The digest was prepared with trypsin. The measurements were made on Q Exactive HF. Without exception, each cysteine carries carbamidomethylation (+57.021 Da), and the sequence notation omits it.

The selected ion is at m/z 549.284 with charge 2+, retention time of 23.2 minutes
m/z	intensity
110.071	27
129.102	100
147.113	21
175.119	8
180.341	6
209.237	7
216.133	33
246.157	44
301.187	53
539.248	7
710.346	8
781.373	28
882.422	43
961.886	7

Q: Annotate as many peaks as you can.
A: y1 +R = 175.119, y2 +A = 246.157, y6 = 710.346, y7 +A = 781.373, y8 +T = 882.422, b2 +SK = 216.133, internal-KTA = 301.187

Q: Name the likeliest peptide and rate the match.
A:
* SKTATFTDAR | very high, 99%

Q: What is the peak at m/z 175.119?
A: m/z 175.119: y1, the last residue (R), charge 1+.

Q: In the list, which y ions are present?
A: y1, y2, y6, y7 and y8.